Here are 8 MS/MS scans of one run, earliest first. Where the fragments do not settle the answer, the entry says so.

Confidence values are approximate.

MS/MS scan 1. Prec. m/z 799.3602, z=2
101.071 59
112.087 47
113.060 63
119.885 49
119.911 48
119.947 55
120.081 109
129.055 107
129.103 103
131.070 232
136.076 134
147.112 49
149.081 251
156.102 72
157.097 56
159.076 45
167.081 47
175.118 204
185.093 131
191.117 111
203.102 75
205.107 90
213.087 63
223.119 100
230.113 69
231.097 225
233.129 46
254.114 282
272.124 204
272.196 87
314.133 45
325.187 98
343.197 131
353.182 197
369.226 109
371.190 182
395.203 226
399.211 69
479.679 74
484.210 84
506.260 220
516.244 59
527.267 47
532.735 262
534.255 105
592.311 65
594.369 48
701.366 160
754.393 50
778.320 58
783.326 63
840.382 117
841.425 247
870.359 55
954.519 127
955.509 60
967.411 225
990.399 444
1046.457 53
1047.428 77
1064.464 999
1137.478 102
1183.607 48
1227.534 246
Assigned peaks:
- y1 +R, 175.118
- y3 +YG, 395.203
- y7, 783.326
- y8 +S, 870.359
- y9 +P, 967.411
- y9 2+, 484.210
- y10 +P, 1064.464
- y10 2+, 532.735
- y11 +Y, 1227.534
- b2 +PS, 185.093
- b3 +S, 272.124
- b4 +V, 371.190
- b5 +Y, 534.255
- y10-H2O, 1046.457
- y10-NH3, 1047.428
- b2-H2O, 167.081
- b3-H2O, 254.114
- b4-H2O, 353.182
- b5-H2O, 516.244
- a2, 157.097
- a4, 343.197
- a5, 506.260
- Imm-R-NH3, 112.087
- Imm-Y, 136.076
Rank 1: PSSVYPPSSGEDYGR
Certainty: firm
Precursor error: +0.1 ppm; Species: Homo sapiens; Precursor neutral mass: 1596.706 Da

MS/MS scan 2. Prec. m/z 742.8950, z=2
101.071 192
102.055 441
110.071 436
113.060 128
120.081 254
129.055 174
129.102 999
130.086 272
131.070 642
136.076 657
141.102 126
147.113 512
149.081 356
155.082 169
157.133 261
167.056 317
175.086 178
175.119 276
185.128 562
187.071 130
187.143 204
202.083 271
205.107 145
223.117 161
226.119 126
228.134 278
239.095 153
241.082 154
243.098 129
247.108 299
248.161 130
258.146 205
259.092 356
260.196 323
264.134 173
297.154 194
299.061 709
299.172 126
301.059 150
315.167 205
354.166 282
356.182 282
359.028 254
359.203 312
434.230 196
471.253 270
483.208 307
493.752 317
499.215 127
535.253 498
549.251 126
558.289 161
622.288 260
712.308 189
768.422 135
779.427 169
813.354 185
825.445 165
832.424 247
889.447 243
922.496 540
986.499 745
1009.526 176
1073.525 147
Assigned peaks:
- y1 +K, 147.113
- y5, 535.253
- y6 +S, 622.288
- y8 +PL, 832.424
- y9 +G, 889.447
- y10 +P, 986.499
- y10 2+, 493.752
- y11 +S, 1073.525
- b2 +LA, 185.128
- y1-H2O, 129.102
- y1-NH3, 130.086
- y5-CH4SO, 471.253
- y6-CH4SO, 558.289
- y8-CH4SO, 768.422
- y9-CH4SO, 825.445
- y10-CH4SO, 922.496
- y11-CH4SO, 1009.526
- a2, 157.133
- LNS-H2O internal, 297.154
- ALN internal, 299.172
- LNS internal, 315.167
Rank 1: LALNSPGPLSPSGM[Oxidation]K
Certainty: good
Precursor error: +3.4 ppm; Species: Homo sapiens; Precursor neutral mass: 1483.775 Da

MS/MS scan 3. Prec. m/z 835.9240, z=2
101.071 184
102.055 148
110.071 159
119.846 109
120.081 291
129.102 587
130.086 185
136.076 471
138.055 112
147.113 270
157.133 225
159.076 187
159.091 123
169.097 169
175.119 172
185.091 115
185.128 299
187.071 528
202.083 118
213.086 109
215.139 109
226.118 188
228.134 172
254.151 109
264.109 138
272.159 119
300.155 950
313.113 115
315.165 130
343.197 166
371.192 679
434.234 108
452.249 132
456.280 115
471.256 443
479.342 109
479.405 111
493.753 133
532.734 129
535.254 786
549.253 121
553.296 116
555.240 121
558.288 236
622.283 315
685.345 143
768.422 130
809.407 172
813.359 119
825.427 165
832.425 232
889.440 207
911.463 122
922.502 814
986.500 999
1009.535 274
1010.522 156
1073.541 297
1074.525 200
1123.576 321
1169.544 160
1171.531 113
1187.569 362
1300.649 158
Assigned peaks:
- y1 +K, 147.113
- y5, 535.254
- y6 +S, 622.283
- y8 +PL, 832.425
- y9 +G, 889.440
- y10 +P, 986.500
- y10 2+, 493.753
- y11 +S, 1073.541
- y12 +N, 1187.569
- y13 +L, 1300.649
- b2 +GE, 187.071
- b3 +L, 300.155
- b4 +A, 371.192
- b7 +LNS, 685.345
- y1-H2O, 129.102
- y1-NH3, 130.086
- y5-CH4SO, 471.256
- y6-CH4SO, 558.288
- y8-CH4SO, 768.422
- y10-CH4SO, 922.502
- y11-CH4SO, 1009.535
- y12-CH4SO, 1123.576
- y12-H2O, 1169.544
- a2, 159.076
- a3, 272.159
- a4, 343.197
- LA-CO internal, 157.133
- SP internal, 185.091
- LA internal, 185.128
- NS internal, 202.083
- LN internal, 228.134
- LNS internal, 315.165
- PGPLS internal, 452.249
- Imm-E, 102.055
Rank 1: GELALNSPGPLSPSGM[Oxidation]K
Certainty: good
Precursor error: -0.6 ppm; Species: Homo sapiens; Precursor neutral mass: 1669.833 Da

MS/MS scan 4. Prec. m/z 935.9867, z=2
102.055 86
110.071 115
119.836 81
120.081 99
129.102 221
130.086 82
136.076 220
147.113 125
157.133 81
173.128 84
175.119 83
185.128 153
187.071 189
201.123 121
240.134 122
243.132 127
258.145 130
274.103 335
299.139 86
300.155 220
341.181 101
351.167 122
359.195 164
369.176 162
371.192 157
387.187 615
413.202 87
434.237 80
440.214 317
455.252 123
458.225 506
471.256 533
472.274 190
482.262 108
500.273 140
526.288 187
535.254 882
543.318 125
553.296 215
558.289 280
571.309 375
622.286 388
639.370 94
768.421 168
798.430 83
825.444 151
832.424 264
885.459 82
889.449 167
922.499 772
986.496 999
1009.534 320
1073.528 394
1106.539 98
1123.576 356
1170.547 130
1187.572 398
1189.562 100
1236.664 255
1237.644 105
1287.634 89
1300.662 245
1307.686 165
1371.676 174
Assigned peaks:
- y1 +K, 147.113
- y3 +GM[Oxidation], 351.167
- y5 +PS, 535.254
- y6 +S, 622.286
- y8 +PL, 832.424
- y9 +G, 889.449
- y10 +P, 986.496
- y11 +S, 1073.528
- y12 +N, 1187.572
- y13 +L, 1300.662
- y14 +A, 1371.676
- b2 +LS, 201.123
- b3 +G, 258.145
- b4 +E, 387.187
- b5 +L, 500.273
- b6 +A, 571.309
- b8 +LN, 798.430
- b9 +S, 885.459
- y1-H2O, 129.102
- y1-NH3, 130.086
- y5-CH4SO, 471.256
- y6-CH4SO, 558.289
- y8-CH4SO, 768.421
- y9-CH4SO, 825.444
- y10-CH4SO, 922.499
- y11-CH4SO, 1009.534
- y12-CH4SO, 1123.576
- y12-NH3, 1170.547
- y13-CH4SO, 1236.664
- y14-CH4SO, 1307.686
- b3-H2O, 240.134
- b4-H2O, 369.176
- b5-H2O, 482.262
- b6-H2O, 553.296
- a2, 173.128
- a4, 359.195
- a5, 472.274
- LA-CO internal, 157.133
- LA internal, 185.128
- GE internal, 187.071
- EL internal, 243.132
- SGE internal, 274.103
- GEL internal, 300.155
- GELA internal, 371.192
- Imm-E, 102.055
Rank 1: LSGELALNSPGPLSPSGM[Oxidation]K
Certainty: firm
Precursor error: +4.4 ppm; Species: Homo sapiens; Precursor neutral mass: 1869.959 Da

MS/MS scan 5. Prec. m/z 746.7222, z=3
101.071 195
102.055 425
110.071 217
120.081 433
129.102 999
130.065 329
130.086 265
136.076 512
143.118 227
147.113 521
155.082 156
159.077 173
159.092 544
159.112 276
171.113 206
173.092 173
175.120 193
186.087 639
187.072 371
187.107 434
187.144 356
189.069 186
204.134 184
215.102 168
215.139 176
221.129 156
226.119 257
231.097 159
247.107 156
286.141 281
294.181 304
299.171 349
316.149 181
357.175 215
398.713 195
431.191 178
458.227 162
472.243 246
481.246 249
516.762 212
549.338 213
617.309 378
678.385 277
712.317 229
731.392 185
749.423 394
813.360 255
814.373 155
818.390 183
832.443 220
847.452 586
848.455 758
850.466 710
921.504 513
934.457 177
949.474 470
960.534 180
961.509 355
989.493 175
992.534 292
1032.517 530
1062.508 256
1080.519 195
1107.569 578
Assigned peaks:
- y1 +K, 147.113
- y2 +F, 294.181
- y4 +K[Formyl]V, 549.338
- y5 +E, 678.385
- y6 +A, 749.423
- y7 +T, 850.466
- y8 +A, 921.504
- y9 +A, 992.534
- y10 +D, 1107.569
- b2 +TL, 215.139
- b7, 731.392
- b8 +T, 832.443
- b9 2+ +E, 481.246
- b10 +A, 1032.517
- b10 2+, 516.762
- y1-H2O, 129.102
- y1-NH3, 130.086
- b9-H2O 2+, 472.243
- a2, 187.144
- AVD internal, 286.141
- AEK[Formyl] internal, 357.175
- TAEK[Formyl] internal, 458.227
- Imm-E, 102.055
- Imm-F, 120.081
Rank 1: TLKGETTTEAVDAATAEK[Formyl]VFK
Certainty: good
Precursor error: +0.9 ppm; Species: Streptococcus sp.; Precursor neutral mass: 2237.145 Da

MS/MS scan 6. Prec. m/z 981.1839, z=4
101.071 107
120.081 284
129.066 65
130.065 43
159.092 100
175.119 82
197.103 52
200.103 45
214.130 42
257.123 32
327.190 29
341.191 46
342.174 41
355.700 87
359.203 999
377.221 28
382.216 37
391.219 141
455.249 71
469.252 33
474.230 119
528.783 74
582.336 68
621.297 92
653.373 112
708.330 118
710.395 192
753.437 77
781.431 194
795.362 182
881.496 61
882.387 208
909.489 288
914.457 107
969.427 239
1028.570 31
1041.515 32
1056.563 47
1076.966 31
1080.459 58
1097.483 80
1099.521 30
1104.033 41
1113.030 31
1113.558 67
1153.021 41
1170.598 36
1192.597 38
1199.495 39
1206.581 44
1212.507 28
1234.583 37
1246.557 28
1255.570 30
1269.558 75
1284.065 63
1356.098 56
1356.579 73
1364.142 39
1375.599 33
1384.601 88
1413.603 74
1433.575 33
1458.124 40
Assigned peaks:
- y1 +R, 175.119
- y3 +PS, 359.203
- y4 +D, 474.230
- y5 +F, 621.297
- y6 +S, 708.330
- y7 +S, 795.362
- y8 +S, 882.387
- y9 +S, 969.427
- y10 +Q, 1097.483
- y11 +D, 1212.507
- y13 +SG, 1356.579
- y14 +G, 1413.603
- y28 2+, 1433.575
- b2 +GR, 214.130
- b4 +PA, 382.216
- b5 +S, 469.252
- b6 +L, 582.336
- b7 +A, 653.373
- b7 2+, 327.190
- b8 +G, 710.395
- b8 2+, 355.700
- b9 +A, 781.431
- b9 2+, 391.219
- b10 +Q, 909.489
- b10 2+, 455.249
- b11 +F, 1056.563
- b11 2+, 528.783
- b13 +GG, 1170.598
- b19 2+, 914.457
- y3-H2O, 341.191
- y3-NH3, 342.174
- y10-NH3, 1080.459
- y21-H3PO4 2+, 1076.966
- y25-H3PO4 2+, 1284.065
- y28-H3PO4 2+, 1384.601
- y29-H3PO4 2+, 1458.124
- b2-NH3, 197.103
- b24-H3PO4 2+, 1113.030
- b24-H2O 2+, 1153.021
- b25-NH3 2+, 1246.557
- b26-H3PO4 2+, 1234.583
- b29-H3PO4 2+, 1364.142
- a9, 753.437
- a10, 881.496
- AG internal, 129.066
- AQ internal, 200.103
- GAQ internal, 257.123
- Imm-Q, 101.071
- Imm-F, 120.081
- Imm-W, 159.092
Rank 1: GRPASLAGAQFGGSGLEDRPSS[Phospho]GSWGSGDQSSSSFDPSR
Certainty: speculative
Competing matches: GRPASLAGAQFGGSGLEDRPSSGS[Phospho]WGSGDQSSSSFDPSR - speculative; GRPASLAGAQFGGSGLEDRPS[Phospho]SGSWGSGDQSSSSFDPSR - speculative
The doubt is over which residue is modified.
Species: Homo sapiens; Precursor neutral mass: 3920.706 Da

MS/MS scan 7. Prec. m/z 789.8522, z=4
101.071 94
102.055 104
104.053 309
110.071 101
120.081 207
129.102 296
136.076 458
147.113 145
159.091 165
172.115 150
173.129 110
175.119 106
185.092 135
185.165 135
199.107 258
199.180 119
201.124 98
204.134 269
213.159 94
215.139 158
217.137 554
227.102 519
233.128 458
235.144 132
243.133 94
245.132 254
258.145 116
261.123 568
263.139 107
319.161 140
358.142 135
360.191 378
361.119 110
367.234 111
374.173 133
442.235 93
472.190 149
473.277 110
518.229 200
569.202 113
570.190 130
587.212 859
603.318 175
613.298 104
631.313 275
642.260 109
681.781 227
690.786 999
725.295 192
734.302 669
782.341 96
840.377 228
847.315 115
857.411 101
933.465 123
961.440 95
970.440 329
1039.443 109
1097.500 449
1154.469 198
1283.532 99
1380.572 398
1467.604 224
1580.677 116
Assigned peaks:
- y1 +K, 147.113
- y2 +G, 204.134
- y3 +D, 319.161
- y9, 1039.443
- y10 +D, 1154.469
- y11 2+ +E, 642.260
- y12 +P, 1380.572
- y12 2+, 690.786
- y13 +S, 1467.604
- y13 2+, 734.302
- y14 +L, 1580.677
- y15 2+ +V, 840.377
- y17 2+ +PY, 970.440
- b2 +ML, 245.132
- b3 +E, 374.173
- b5 +SG, 518.229
- b6 +L, 631.313
- b8 +PE, 857.411
- y1-H2O, 129.102
- y12-H2O 2+, 681.781
- y13-H2O 2+, 725.295
- y17-H2O 2+, 961.440
- b6-H2O, 613.298
- a2, 217.137
- a6, 603.318
- LS-CO internal, 173.129
- SP internal, 185.092
- VL-CO internal, 185.165
- PE-CO internal, 199.107
- LS internal, 201.124
- VL internal, 213.159
- LE-CO internal, 215.139
- PE internal, 227.102
- PY-CO internal, 233.128
- YV-CO internal, 235.144
- LE internal, 243.133
- SGL internal, 258.145
- PY internal, 261.123
- YV internal, 263.139
- PEM internal, 358.142
- PYV internal, 360.191
- MND internal, 361.119
- PYVL internal, 473.277
- PEMND internal, 587.212
- Imm-Q, 101.071
- Imm-E, 102.055
- Imm-M, 104.053
- Imm-H, 110.071
- Imm-Y, 136.076
Rank 1: MLESGLPEMNDPYVLSPEDDDD[Dehydrated]HQKDGK
Certainty: speculative
Competing matches: MLESGLPEMNDPYVLSPEDD[Dehydrated]DDHQKDGK - speculative; MLESGLPEMNDPYVLSPEDDD[Dehydrated]DHQKDGK - speculative; MLESGLPEMNDPYVLSPED[Dehydrated]DDDHQKDGK - speculative
The doubt is over which residue is modified.
Species: Homo sapiens; Precursor neutral mass: 3155.380 Da

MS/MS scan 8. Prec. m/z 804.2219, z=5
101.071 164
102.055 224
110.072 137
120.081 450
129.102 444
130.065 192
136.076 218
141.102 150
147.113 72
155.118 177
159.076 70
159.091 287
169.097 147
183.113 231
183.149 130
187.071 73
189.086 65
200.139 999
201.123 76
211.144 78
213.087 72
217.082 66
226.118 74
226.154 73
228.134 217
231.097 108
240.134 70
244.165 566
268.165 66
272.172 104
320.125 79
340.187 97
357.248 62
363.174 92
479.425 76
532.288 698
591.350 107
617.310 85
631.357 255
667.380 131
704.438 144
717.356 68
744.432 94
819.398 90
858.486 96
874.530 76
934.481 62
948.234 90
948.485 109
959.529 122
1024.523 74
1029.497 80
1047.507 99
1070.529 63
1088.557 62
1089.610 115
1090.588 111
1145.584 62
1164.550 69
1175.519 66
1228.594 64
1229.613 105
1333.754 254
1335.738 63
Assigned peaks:
- y1 +K, 147.113
- y2 +P, 244.165
- y3 +L, 357.248
- y5 +SF, 591.350
- y6 +L, 704.438
- y8 +AV, 874.530
- y12, 1333.754
- y12 2+, 667.380
- y19 2+, 1088.557
- b2 +NL, 228.134
- y1-H2O, 129.102
- y2-H2O, 226.154
- a2, 200.139
- Imm-Q, 101.071
- Imm-E, 102.055
- Imm-H, 110.072
- Imm-F, 120.081
Rank 1: NLGDVGEKETETEVLLLEHDVPHQPFSQAVLSFLPK with an M+1 precursor
Certainty: good
Species: Homo sapiens; Precursor neutral mass: 4016.073 Da (M+1 peak)

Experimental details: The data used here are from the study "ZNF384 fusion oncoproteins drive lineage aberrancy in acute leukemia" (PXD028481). Sample species: Homo sapiens. Protein digestion was performed with trypsin. Instrument: Q Exactive, HCD.